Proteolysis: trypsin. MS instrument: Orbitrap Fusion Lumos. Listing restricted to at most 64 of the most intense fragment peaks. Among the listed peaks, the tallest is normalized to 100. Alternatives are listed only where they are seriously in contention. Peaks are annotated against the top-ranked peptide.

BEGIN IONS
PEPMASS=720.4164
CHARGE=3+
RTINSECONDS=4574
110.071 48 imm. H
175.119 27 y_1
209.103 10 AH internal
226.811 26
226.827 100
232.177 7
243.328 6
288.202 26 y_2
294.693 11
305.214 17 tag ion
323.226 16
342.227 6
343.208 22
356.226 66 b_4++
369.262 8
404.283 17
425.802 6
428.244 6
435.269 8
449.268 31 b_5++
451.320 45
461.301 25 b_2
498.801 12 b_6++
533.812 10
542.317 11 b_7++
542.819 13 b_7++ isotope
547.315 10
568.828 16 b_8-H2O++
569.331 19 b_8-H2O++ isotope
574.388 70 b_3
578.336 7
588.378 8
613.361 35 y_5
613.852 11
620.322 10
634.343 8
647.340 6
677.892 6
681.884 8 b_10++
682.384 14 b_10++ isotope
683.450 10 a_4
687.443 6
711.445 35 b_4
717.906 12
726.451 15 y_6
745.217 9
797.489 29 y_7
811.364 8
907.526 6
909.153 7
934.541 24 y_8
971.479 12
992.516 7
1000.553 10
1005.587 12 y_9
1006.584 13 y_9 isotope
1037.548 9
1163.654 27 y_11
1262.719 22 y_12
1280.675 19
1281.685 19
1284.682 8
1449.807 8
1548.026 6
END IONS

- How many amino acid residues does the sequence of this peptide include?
  The peptide is 17 residues long.

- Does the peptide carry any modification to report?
  Yes, record a TMTpro tag on the N-terminus.

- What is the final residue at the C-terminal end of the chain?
  R, arginine.

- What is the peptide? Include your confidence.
  (+304.21)-GVIHWVSAAHALPVEIR
Confidence: 0.98
Alternative assignments: none found

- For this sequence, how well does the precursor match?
  The theoretical value, m/z 720.4185, yields a relative error of -2.9 ppm.